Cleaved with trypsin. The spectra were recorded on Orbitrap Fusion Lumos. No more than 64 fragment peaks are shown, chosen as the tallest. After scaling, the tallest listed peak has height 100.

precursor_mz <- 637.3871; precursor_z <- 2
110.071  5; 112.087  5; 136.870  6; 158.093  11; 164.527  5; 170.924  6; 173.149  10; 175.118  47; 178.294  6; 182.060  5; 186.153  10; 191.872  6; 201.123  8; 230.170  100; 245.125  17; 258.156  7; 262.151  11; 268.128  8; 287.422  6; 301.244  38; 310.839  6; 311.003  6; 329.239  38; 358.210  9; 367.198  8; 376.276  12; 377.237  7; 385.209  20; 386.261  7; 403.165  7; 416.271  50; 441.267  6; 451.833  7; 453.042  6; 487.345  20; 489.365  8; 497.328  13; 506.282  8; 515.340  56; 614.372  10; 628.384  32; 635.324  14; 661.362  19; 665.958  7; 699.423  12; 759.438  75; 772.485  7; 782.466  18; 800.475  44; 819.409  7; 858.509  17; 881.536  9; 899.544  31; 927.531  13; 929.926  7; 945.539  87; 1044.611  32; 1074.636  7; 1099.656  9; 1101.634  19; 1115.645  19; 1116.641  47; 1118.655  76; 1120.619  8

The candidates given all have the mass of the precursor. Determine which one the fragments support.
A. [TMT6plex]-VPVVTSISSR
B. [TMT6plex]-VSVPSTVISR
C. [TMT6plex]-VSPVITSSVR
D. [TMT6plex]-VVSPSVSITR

The answer is B. The b and y ions that match come to 5 for A, 12 for B, 6 for C and 7 for D.

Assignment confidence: 0.99
Peak identities:
175.12 y1
262.15 y2
759.44 y7
858.51 y8
945.54 y9
329.24 b1
416.27 b2
515.34 b3
699.42 b5
800.48 b6
899.54 b7
1099.66 b9
158.09 y1-NH3
245.13 y2-NH3
358.21 y3-NH3
927.53 y9-H2O
497.33 b3-H2O
782.47 b6-H2O
881.54 b7-H2O
301.24 a1
487.35 a3
628.38 parent-H2O(2+)
201.12 internal-TV
385.21 internal-VPST
112.09 R-NH3 immonium
230.17 intact tag